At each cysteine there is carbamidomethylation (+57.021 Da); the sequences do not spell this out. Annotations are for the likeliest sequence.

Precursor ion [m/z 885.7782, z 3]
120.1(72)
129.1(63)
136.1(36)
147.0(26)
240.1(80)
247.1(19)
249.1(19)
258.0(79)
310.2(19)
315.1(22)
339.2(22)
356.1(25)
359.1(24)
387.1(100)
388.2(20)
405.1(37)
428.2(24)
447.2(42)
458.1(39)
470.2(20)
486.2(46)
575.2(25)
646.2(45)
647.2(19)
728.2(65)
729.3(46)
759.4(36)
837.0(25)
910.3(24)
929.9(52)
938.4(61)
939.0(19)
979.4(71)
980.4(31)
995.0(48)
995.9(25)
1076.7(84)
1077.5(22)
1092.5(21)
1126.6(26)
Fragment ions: {"147.0": "y1 +K", "310.2": "y2 +Y", "447.2": "y3 +H", "575.2": "y4 +Q", "646.2": "y5 +A", "759.4": "y6 +L", "979.4": "y8 +GY", "1092.5": "y9 +L", "910.3": "y15^2+", "938.4": "y16^2+ +G", "995.0": "y17^2+ +L", "1076.7": "y18^2+ +Y", "258.0": "b2 +EQ", "405.1": "b3 +F", "129.1": "y1-H2O", "240.1": "b2-H2O", "387.1": "b3-H2O", "120.1": "imm(F)", "136.1": "imm(Y)", "388.2": "b3-H2O 13C", "647.2": "y5 13C", "980.4": "y8 13C"}
First choice: EQFVYLGEQLNNQLGYLAQHYK [near certain]
Molecular formula: C122H179N31O36
Theoretical neutral mass: 2654.3129 Da
Mass error: -0.0 ppm
Bond coverage: 14 of 21
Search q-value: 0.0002
Source protein: Protein virilizer (vir, Q9W1R5)
Taxon: Drosophila melanogaster
Precursor neutral mass: 2654.313 Da
Residues whose order the peaks leave open: E1-Q2, E8-Q13, G15-Y16

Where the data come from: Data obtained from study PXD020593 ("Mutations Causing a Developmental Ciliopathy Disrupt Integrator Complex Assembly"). The study covers Drosophila melanogaster and Homo sapiens. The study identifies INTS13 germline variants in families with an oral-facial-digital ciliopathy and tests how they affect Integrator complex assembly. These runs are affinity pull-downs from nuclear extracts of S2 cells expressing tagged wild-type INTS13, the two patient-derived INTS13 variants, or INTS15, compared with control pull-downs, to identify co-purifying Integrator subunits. The digestion used trypsin. Measured on Orbitrap Fusion. Fragments were measured at unit resolution, so match them within 0.5 m/z.